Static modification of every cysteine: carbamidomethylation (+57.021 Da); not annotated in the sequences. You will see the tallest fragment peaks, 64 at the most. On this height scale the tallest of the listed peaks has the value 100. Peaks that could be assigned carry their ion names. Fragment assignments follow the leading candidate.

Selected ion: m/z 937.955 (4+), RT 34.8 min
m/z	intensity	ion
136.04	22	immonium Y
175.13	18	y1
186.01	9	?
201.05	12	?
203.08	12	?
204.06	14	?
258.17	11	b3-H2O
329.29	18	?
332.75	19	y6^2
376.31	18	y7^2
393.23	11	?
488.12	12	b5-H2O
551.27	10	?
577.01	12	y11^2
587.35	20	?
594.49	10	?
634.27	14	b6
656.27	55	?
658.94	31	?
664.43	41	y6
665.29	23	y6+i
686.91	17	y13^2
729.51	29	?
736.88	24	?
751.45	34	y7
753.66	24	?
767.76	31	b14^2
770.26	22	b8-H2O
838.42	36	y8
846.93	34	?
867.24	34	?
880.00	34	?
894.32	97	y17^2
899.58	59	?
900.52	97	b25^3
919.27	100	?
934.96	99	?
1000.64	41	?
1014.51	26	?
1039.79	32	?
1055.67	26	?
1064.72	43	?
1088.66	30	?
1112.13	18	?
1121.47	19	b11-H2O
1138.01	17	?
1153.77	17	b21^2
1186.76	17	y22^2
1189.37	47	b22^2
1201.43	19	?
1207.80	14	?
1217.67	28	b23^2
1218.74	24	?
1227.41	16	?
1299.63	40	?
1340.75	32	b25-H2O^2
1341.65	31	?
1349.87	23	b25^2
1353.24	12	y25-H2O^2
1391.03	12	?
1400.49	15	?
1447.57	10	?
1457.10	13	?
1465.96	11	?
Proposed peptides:
  STSETQGPTHLTHRGNEETLEAGYTVNSSPAAHIR: highly likely
Monoisotopic mass: 3747.7837 Da; Matched intensity: 40%; Bond coverage: 13 of 34; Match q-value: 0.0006; Protein's organism: Mus musculus; Precursor neutral mass: 3747.791 Da; Stretches of unproven order: S1-Q6, G7-H13, G15-E18, T19-E21, V26-N27, P30-I34

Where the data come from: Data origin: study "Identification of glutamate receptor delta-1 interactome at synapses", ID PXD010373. The specimen is from Mus musculus. The study maps proteins that bind the glutamate receptor delta-1 (GluD1) at developing synapses, to explain how it organises inhibitory synapses. GluD1 was immunoprecipitated from synaptic membrane fractions of postnatal day 15 mouse brains in three independent replicates, each compared with a control pull-down using total rabbit IgG. Sample conditions: strain: Swiss; material: brain synaptic membrane fraction; time: postnatal day 15; extract: immunoprecipitation, on-bead tryptic digest. Digestion protease: trypsin. The spectra come from Orbitrap Fusion Lumos, and fragmentation was by HCD. MS2 resolution: low (0.5 m/z tolerance).